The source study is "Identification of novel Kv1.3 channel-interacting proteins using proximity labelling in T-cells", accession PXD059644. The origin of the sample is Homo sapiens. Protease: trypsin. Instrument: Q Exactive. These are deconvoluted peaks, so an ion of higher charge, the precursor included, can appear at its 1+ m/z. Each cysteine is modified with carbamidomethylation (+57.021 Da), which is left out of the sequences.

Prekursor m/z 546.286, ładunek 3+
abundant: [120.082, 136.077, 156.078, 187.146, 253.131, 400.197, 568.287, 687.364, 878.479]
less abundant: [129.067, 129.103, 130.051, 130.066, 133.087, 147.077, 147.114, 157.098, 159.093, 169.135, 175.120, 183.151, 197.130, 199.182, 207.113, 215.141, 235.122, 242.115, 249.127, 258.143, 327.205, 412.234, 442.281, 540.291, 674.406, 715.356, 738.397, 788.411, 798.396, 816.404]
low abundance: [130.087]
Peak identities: 156.078 y1 +H, 253.131 y2 +P, 400.197 b3 +RDQ, 249.127 b4²⁺ +P, 568.287 b5 +A, 715.356 b6 +F, 816.404 b7 +T, 235.122 y2-H2O, 798.396 b7-H2O, 687.364 a6, 788.411 a7, 540.291 p-H2O³⁺, 187.146 LT-CO internal, 197.130 LT-H2O internal, 215.141 LT internal, 242.115 PSG internal, 120.082 immonium F
Likeliest peptide: RDQPAFTPSGILTPH
Confidence: confident
Modifications: none
Elemental formula: C73H113N21O22
Share of listed intensity explained: 59%
Bond coverage: 7 of 14
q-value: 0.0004
Protein match: 5'-3' exoribonuclease 2 (XRN2, Q9H0D6)
Protein positions: 427-441
Protein's organism: Homo sapiens
Precursor neutral mass: 1635.836 Da
Specificity: one end was not made by the enzyme
Order not fixed by the main ion series: R1-Q3, P8-T13